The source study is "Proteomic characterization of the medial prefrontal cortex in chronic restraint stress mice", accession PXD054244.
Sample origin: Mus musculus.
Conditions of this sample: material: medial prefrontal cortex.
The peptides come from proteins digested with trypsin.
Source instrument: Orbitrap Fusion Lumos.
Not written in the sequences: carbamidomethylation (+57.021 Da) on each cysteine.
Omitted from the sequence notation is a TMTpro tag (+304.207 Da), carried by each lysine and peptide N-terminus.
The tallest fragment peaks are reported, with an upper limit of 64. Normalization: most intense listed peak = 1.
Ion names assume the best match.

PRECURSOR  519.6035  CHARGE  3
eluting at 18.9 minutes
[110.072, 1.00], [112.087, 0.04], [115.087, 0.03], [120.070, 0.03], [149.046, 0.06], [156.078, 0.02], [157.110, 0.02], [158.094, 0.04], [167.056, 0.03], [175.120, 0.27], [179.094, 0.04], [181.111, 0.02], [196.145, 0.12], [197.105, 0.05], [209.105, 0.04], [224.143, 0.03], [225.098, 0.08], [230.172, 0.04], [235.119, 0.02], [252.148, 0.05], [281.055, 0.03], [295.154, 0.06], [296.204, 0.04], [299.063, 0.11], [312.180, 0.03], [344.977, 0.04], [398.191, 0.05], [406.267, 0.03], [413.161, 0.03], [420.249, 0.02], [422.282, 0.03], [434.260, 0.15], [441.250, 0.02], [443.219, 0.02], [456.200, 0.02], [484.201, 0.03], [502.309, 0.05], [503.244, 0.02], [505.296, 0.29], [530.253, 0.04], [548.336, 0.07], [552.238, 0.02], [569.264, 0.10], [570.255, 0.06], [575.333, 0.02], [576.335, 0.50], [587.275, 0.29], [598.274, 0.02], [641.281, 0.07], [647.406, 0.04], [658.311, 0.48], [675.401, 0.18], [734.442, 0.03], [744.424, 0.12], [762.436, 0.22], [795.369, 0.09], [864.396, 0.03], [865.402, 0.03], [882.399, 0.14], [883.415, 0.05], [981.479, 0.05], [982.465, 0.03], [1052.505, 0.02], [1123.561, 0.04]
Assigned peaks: 175.120 y1 | 312.180 y2 | 443.219 y3 | 530.253 y4 | 587.275 y5 | 658.311 y6 | 795.369 y7 | 398.191 y7++ | 882.399 y8 | 981.479 y9 | 1052.505 y10 | 1123.561 y11 | 434.260 b1 | 505.296 b2 | 576.335 b3 | 675.401 b4 | 762.436 b5 | 157.110 y1-H2O | 158.094 y1-NH3 | 295.154 y2-NH3 | 569.264 y5-H2O | 570.255 y5-NH3 | 641.281 y6-NH3 | 864.396 y8-H2O | 744.424 b5-H2O | 441.250 b6-H2O++ | 406.267 a1 | 548.336 a3 | 647.406 a4 | 734.442 a5 | 181.111 int. HA-CO | 197.105 int. SH-CO | 209.105 int. HA | 225.098 int. SH | 413.161 int. GSMH | 110.072 imm H | 112.087 imm R-NH3 | 865.402 y8-H2O 13C
What it could be:
#1 EAAVSHAGSMHR 0.99
Mods: only the fixed ones
Molecular formula: C58[13C]7H106N20[15N]2O20S
Theoretical neutral mass: 1555.7850 Da
Intensity explained: 83%
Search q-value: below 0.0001
Protein match: Nck-associated protein 1 (Nckap1, P28660)
Position in protein: 329-340
Species: Mus musculus